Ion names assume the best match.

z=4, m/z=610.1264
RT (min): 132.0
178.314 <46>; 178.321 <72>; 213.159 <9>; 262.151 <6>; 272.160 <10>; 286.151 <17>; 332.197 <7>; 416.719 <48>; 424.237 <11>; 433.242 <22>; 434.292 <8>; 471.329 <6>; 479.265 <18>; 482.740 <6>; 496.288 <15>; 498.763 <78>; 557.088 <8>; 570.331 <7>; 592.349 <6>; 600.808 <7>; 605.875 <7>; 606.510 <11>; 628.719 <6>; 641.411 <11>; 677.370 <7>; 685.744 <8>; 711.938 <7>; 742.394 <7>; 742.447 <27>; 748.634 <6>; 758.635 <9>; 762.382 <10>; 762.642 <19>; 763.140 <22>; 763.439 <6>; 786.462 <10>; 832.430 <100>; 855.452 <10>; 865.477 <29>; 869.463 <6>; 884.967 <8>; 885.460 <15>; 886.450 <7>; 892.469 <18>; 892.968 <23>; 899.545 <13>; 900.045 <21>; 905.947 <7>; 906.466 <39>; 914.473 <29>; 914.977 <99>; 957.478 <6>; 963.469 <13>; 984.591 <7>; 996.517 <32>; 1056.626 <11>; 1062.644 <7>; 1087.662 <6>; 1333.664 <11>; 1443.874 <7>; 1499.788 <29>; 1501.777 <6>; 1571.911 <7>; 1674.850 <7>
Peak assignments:
  213.159 b(2)
  434.292 z(8)(2+)
  471.329 c(5)
  557.088 y(21)(4+)
  641.411 z(6)
  685.744 y(19)(3+)
  711.938 z(13)(2+)
  742.447 y(21)(3+)
  786.462 c(15)(2+)
  899.545 c(17)(2+)
  900.045 c(17)(2+) isotope
  984.591 z(18)(2+)
  1062.644 c(20)(2+)
  1087.662 c(11)
  1571.911 c(15)
Best candidate: LVVAATPIPHAEILELIKPTLAK
Certainty: 90%
Mods: none
Elemental formula: C115H197N27O30
Monoisotopic mass: 2436.4720 Da
Mass error: +1.9 ppm
Bonds covered: 8 of 22
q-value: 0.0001
Order not fixed by the main ion series: L1-V2, V3-A4, T6-H10, E12-E15, K18-T20, L21-K23

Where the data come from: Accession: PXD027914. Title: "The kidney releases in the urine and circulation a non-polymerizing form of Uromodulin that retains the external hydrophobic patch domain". Experimental condition: organism: Homo sapiens; method: Orbitrap Fusion Lumos, trypsin digest, EThcD. Proteolytic enzyme: trypsin. Ion dissociation was performed by EThcD.